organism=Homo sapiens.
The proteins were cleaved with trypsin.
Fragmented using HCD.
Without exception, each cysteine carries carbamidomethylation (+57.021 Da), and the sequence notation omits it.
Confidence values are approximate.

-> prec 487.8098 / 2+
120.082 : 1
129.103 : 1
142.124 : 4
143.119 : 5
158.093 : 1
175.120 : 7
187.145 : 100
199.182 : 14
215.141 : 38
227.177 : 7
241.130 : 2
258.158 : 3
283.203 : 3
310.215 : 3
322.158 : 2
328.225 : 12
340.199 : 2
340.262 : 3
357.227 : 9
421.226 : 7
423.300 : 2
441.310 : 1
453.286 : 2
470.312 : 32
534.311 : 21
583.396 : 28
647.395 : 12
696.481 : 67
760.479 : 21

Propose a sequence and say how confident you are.
1. TILILVM[Oxidation]R [99%]

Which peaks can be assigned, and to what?
y(1)-NH3	158.093
y(1)	175.120
a(2)	187.145
internal-IL-CO	199.182
b(2)	215.141
internal-IL	227.177
y(2)-CH4SO	258.158
b(3)-H2O	310.215
y(2)	322.158
b(3)	328.225
internal-ILI	340.262
y(3)-CH4SO	357.227
y(3)	421.226
b(4)-H2O	423.300
b(4)	441.310
y(4)-CH4SO	470.312
y(4)	534.311
y(5)-CH4SO	583.396
y(5)	647.395
y(6)-CH4SO	696.481
y(6)	760.479

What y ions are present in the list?
y1, y2, y3, y4, y5 and y6.